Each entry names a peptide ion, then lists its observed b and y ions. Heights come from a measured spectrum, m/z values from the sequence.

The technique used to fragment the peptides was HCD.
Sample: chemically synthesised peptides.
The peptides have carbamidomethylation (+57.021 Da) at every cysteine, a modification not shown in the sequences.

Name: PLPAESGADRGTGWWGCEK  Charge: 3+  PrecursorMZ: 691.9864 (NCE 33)
(147.113, 60) "y1"
(211.144, 210) "b2"
(276.155, 50) "y2"
(436.186, 60) "y3"
(493.208, 180) "y4"
(618.783, 40) "y10^2"
(679.287, 110) "y5"
(740.325, 80) "y13^2"
(783.841, 240) "y14^2"
(848.363, 310) "y15^2"
(865.366, 30) "y6"
(883.881, 430) "y16^2"
(922.388, 40) "y7"
(932.408, 999) "y17^2"
(988.950, 30) "y18^2"
(1080.457, 20) "y9"
(1236.558, 30) "y10"
(1351.585, 10) "y11"

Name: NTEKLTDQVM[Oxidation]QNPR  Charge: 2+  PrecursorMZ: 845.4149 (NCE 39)
(175.119, 999) "y1"
(216.098, 649) "b2"
(272.172, 400) "y2"
(345.140, 170) "b3"
(514.273, 100) "y4"
(586.320, 210) "b5"
(661.309, 130) "y5"
(888.436, 120) "y7"
(1003.463, 110) "y8"
(1104.510, 260) "y9"
(1217.594, 120) "y10"

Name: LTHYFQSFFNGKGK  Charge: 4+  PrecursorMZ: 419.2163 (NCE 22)
(147.113, 20) "y1"
(204.134, 60) "y2"
(215.139, 20) "b2"
(252.150, 20) "y5^2"
(266.482, 20) "y7^3"
(295.492, 50) "y8^3"
(325.685, 240) "y6^2"
(331.668, 60) "b5^2"
(332.229, 20) "y3"
(338.179, 20) "y9^3"
(352.198, 90) "b3"
(389.251, 170) "y4"
(395.698, 150) "b6^2"
(399.219, 320) "y7^2"
(439.214, 70) "b7^2"
(442.735, 999) "y8^2"
(487.242, 130) "y12^3"
(503.294, 330) "y5"
(506.764, 100) "y9^2"
(509.917, 40) "b13^3"
(512.748, 10) "b8^2"
(515.261, 709) "b4"
(520.925, 639) "y13^3"
(580.298, 40) "y10^2"
(650.362, 519) "y6"
(661.830, 80) "y11^2"
(662.330, 200) "b5"
(790.388, 50) "b6"
(797.430, 40) "y7"
(877.420, 30) "b7"
(884.462, 20) "y8"
(1285.600, 10) "b10"

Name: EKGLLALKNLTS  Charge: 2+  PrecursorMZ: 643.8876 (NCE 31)
(106.050, 122) "y1"
(207.098, 901) "y2"
(258.145, 536) "b2"
(315.166, 463) "b3"
(320.182, 73) "y3"
(428.250, 512) "b4"
(434.225, 49) "y4"
(484.300, 171) "b9^2"
(540.842, 341) "b10^2"
(541.334, 536) "b5"
(562.320, 828) "y5"
(579.366, 390) "y11^2"
(591.366, 560) "b11^2"
(612.372, 292) "b6"
(675.404, 634) "y6"
(725.456, 341) "b7"
(746.441, 999) "y7"
(853.551, 171) "b8"
(859.525, 755) "y8"
(967.594, 122) "b9"
(972.609, 122) "y9"
(1029.630, 634) "y10"
(1080.678, 292) "b10"

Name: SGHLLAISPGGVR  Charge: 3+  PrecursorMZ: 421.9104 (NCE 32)
(175.119, 110) "y1"
(243.145, 659) "y5^2"
(282.120, 220) "b3"
(286.661, 50) "y6^2"
(331.209, 80) "y3"
(388.230, 679) "y4"
(390.224, 30) "b8^2"
(395.204, 230) "b4"
(435.264, 20) "y9^2"
(485.283, 999) "y5"
(508.288, 230) "b5"
(572.315, 290) "y6"
(579.325, 569) "b6"
(685.399, 10) "y7"
(692.409, 100) "b7"
(779.441, 10) "b8"

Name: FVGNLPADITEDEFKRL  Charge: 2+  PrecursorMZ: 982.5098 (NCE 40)
(132.102, 20) "y1"
(247.144, 719) "b2"
(288.203, 170) "y2"
(304.166, 210) "b3"
(416.298, 80) "y3"
(418.208, 220) "b4"
(519.267, 30) "y8^2"
(531.293, 120) "b5"
(563.366, 260) "y4"
(692.409, 689) "y5"
(717.367, 40) "y12^2"
(807.436, 250) "y6"
(859.441, 20) "y15^2"
(936.479, 130) "y7"
(1037.526, 470) "y8"
(1150.610, 440) "y9"
(1265.637, 200) "y10"
(1336.674, 160) "y11"
(1433.727, 999) "y12"
(1546.811, 80) "y13"
(1660.854, 20) "y14"
(1717.875, 50) "y15"

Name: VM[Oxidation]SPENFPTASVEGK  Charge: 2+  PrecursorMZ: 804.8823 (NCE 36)
(147.113, 90) "y1"
(204.134, 330) "y2"
(247.111, 609) "b2"
(333.177, 250) "y3"
(334.143, 250) "b3"
(394.711, 30) "y8^2"
(432.245, 150) "y4"
(468.245, 20) "y9^2"
(519.277, 260) "y5"
(560.238, 30) "b5"
(590.314, 180) "y6"
(638.314, 50) "y12^2"
(691.362, 80) "y7"
(788.415, 999) "y8"
(821.350, 30) "b7"
(935.483, 180) "y9"
(1049.526, 130) "y10"
(1178.569, 50) "y11"
(1275.622, 140) "y12"
(1362.654, 70) "y13"

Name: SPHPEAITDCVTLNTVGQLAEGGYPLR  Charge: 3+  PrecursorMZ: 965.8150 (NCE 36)
(175.119, 290) "y1"
(322.151, 210) "b3"
(385.256, 350) "y3"
(548.319, 40) "y4"
(554.740, 40) "b10^2"
(605.341, 40) "y5"
(619.283, 60) "b6"
(662.362, 559) "y6"
(732.367, 240) "b7"
(791.405, 260) "y7"
(862.442, 579) "y8"
(948.442, 240) "b9"
(975.526, 330) "y9"
(1103.584, 140) "y10"
(1108.473, 210) "b10"
(1160.606, 999) "y11"
(1207.541, 60) "b11"
(1259.674, 250) "y12"
(1360.722, 120) "y13"
(1474.765, 180) "y14"

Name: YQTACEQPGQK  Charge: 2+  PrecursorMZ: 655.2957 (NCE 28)
(147.113, 40) "y1"
(275.171, 10) "y2"
(292.129, 609) "b2"
(332.193, 20) "y3"
(393.177, 110) "b3"
(423.692, 30) "y7^2"
(429.246, 500) "y4"
(459.211, 10) "y8^2"
(464.214, 20) "b4"
(509.735, 20) "y9^2"
(557.304, 60) "y5"
(573.764, 40) "y10^2"
(624.245, 10) "b5"
(686.347, 100) "y6"
(753.287, 20) "b6"
(846.377, 260) "y7"
(881.346, 40) "b7"
(917.415, 300) "y8"
(1018.462, 999) "y9"
(1146.521, 10) "y10"
(1163.479, 10) "b10"

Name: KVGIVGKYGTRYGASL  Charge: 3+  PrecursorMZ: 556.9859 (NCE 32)
(228.171, 157) "b2"
(285.192, 176) "b3"
(333.682, 39) "y6^2"
(398.276, 137) "b4"
(423.266, 20) "b8^2"
(497.345, 98) "b5"
(554.366, 59) "b6"
(558.296, 176) "y10^2"
(586.807, 411) "y11^2"
(636.341, 470) "y12^2"
(666.357, 411) "y6"
(682.461, 98) "b7"
(692.883, 78) "y13^2"
(721.394, 999) "y14^2"
(767.405, 196) "y7"
(770.928, 411) "y15^2"
(824.426, 666) "y8"
(987.489, 568) "y9"
(1115.584, 59) "y10"
(1172.606, 216) "y11"
(1271.674, 59) "y12"

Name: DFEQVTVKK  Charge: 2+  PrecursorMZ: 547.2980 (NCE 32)
(147.113, 280) "y1"
(263.103, 539) "b2"
(275.208, 390) "y2"
(351.729, 30) "y6^2"
(374.276, 160) "y3"
(392.145, 240) "b3"
(416.250, 60) "y7^2"
(475.324, 490) "y4"
(489.785, 210) "y8^2"
(520.204, 130) "b4"
(574.392, 430) "y5"
(619.272, 60) "b5"
(702.451, 579) "y6"
(720.320, 30) "b6"
(831.493, 999) "y7"

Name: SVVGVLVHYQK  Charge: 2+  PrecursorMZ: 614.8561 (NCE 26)
(147.113, 70) "y1"
(187.108, 569) "b2"
(275.171, 40) "y2"
(286.176, 140) "b3"
(343.198, 170) "b4"
(394.227, 20) "y6^2"
(438.235, 110) "y3"
(442.266, 80) "b5"
(443.761, 30) "y7^2"
(472.272, 180) "y8^2"
(521.806, 999) "y9^2"
(555.350, 50) "b6"
(571.340, 40) "y10^2"
(575.294, 220) "y4"
(654.419, 20) "b7"
(674.362, 220) "y5"
(787.446, 390) "y6"
(791.477, 60) "b8"
(886.515, 100) "y7"
(943.536, 589) "y8"
(954.541, 30) "b9"
(1042.604, 400) "y9"
(1082.599, 50) "b10"

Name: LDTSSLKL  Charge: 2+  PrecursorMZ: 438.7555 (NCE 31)
(132.102, 190) "y1"
(229.118, 869) "b2"
(260.197, 999) "y2"
(330.166, 60) "b3"
(373.208, 150) "b7^2"
(373.281, 180) "y3"
(460.313, 270) "y4"
(504.230, 90) "b5"
(547.345, 330) "y5"
(648.393, 879) "y6"
(745.409, 430) "b7"
(763.420, 909) "y7"